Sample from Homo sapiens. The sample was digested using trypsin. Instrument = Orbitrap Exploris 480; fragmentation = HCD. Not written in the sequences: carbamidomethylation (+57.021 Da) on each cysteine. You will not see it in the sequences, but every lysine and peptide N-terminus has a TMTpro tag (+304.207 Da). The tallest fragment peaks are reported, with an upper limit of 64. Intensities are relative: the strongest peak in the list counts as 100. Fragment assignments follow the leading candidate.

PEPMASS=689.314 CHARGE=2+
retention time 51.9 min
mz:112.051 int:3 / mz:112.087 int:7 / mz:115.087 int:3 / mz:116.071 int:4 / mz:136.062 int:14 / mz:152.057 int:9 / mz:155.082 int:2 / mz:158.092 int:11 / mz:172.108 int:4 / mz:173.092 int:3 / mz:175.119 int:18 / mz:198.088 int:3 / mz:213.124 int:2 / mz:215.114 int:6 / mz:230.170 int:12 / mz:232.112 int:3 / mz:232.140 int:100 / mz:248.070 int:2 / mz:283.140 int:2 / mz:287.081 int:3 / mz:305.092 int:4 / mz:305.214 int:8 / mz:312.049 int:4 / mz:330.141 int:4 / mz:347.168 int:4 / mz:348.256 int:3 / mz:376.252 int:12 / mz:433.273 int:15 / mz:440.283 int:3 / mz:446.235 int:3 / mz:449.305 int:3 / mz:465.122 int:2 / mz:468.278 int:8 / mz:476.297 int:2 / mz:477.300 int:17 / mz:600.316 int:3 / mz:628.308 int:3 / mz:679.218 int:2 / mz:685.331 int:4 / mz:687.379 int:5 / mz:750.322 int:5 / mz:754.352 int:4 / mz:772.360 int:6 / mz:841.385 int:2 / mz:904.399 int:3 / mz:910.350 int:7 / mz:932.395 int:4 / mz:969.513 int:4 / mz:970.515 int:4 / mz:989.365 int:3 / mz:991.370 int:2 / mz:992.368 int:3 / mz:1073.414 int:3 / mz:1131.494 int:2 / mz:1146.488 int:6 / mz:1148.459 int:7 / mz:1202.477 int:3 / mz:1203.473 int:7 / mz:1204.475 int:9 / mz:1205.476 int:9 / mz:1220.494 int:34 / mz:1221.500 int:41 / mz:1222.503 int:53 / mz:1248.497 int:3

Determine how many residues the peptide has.
It contains 9 residues.

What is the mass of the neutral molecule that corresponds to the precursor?
1376.613 Da, where the mass equals 2 times (m/z − 1.00728).

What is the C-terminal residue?
The residue is arginine (R).

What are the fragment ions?
232.14 is y2, 175.12 is y1, 158.09 is y1-NH3, 468.28 is b1, 305.21 is tag ion, 112.09 is imm. R-NH3, 910.35 is y8, 1146.49 is b7, 215.11 is y2-NH3, 772.36 is b4, 750.32 is y7, 305.09 is int CGS, 932.40 is b5, 330.14 is y3-NH3, 347.17 is y3, 754.35 is b4-H2O, 685.33 is b3, 440.28 is a1, 287.08 is int CGS-H2O, 904.40 is a5, 628.31 is b2, 600.32 is a2, 446.24 is y4, 465.12 is int CGSC

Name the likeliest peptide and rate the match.
YCGSCVDGR, secure, 99%

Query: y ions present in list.
y1, y2, y3, y4, y7 and y8.

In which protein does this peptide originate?
CCN family member 1 (CCN1, O00622), residues 313 to 321.